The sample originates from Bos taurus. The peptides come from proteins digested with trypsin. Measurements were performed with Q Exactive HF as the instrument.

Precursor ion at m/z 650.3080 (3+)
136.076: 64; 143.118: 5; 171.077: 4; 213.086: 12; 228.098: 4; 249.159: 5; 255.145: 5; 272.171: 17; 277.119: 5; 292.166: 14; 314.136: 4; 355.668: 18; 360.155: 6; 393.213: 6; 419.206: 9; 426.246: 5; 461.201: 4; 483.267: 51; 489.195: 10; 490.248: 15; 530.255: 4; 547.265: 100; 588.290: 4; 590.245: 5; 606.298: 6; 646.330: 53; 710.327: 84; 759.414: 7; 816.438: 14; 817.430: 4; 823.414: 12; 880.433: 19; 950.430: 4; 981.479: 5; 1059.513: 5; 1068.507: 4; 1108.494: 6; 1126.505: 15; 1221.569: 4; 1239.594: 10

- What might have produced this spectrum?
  {"YKTPDFESTGLYGAM(+15.99)PR": "99%"}

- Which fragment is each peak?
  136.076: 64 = immonium Y; 143.118: 5 = none; 171.077: 4 = none; 213.086: 12 = int(PD); 228.098: 4 = none; 249.159: 5 = none; 255.145: 5 = y2-NH3; 272.171: 17 = y2; 277.119: 5 = int(FE); 292.166: 14 = b2; 314.136: 4 = int(TPD); 355.668: 18 = y6++; 360.155: 6 = int(PDF); 393.213: 6 = b3; 419.206: 9 = y3; 426.246: 5 = y4-CH4SO; 461.201: 4 = int(TPDF); 483.267: 51 = y5-CH4SO; 489.195: 10 = int(PDFE); 490.248: 15 = y4; 530.255: 4 = none; 547.265: 100 = y5; 588.290: 4 = none; 590.245: 5 = none; 606.298: 6 = none; 646.330: 53 = y6-CH4SO; 710.327: 84 = y6; 759.414: 7 = y7-CH4SO; 816.438: 14 = y8-CH4SO; 817.430: 4 = none; 823.414: 12 = y7; 880.433: 19 = y8; 950.430: 4 = b8-H2O; 981.479: 5 = y9; 1059.513: 5 = none; 1068.507: 4 = y10; 1108.494: 6 = b10-H2O; 1126.505: 15 = b10; 1221.569: 4 = b11-H2O; 1239.594: 10 = b11